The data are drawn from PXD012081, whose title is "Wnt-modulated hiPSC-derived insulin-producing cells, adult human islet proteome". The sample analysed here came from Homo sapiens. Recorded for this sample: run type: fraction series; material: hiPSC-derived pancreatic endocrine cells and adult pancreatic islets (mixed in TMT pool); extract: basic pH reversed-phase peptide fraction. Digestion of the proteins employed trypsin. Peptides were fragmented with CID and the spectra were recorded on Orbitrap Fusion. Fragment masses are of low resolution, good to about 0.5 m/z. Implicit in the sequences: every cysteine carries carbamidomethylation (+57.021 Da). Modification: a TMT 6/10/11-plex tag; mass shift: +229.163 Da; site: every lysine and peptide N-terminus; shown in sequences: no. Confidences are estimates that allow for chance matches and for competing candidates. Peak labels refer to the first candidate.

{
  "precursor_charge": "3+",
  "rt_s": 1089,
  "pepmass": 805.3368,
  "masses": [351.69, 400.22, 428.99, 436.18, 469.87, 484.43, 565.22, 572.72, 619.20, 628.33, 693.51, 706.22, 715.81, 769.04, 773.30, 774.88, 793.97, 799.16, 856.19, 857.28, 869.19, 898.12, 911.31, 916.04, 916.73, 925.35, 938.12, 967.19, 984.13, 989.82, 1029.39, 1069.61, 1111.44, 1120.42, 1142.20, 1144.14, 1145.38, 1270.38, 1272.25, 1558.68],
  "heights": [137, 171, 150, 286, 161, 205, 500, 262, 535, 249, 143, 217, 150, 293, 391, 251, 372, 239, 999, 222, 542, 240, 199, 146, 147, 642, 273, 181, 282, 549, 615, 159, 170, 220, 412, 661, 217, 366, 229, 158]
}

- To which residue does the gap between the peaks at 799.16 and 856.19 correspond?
  The distance between the peaks is 57.03, which fits the residue mass of glycine (G), 57.02.

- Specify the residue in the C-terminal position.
  Arginine, written R.

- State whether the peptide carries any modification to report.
  No modifications to list.

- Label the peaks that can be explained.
  351.69  y5(2+)
400.22  y6(2+)
428.99  y7(2+)
436.18  y3
565.22  y4
572.72  y9(2+)
619.20  b3
693.51  y11(2+)
706.22  b4
715.81  b9(2+)
773.30  y12(2+)
799.16  y6
856.19  y7
857.28  y7 iso1
869.19  b5
898.12  y14(2+)
916.73  b13-NH3(2+) or b13-H2O(2+)
925.35  b13(2+)
967.19  y8-NH3
984.13  y8
989.82  b14(2+)
1029.39  b6
1069.61  b15(2+)
1111.44  b16-H2O(2+)
1120.42  b16(2+)
1142.20  b7
1144.14  y9
1270.38  b8
1272.25  y10
1558.68  b10

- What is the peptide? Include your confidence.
  NCDSYCLQCQGPHECTR 0.99

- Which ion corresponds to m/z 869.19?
  The annotation at m/z 869.19 is b5, which stands for the first 5 residues (NCDSY), charge 1+.

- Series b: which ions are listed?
  b3, b4, b5, b6, b7, b8, b9, b10, b13, b14, b15 and b16.

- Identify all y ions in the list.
  y3, y4, y5, y6, y7, y8, y9, y10, y11, y12 and y14.

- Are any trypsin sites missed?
  No, none.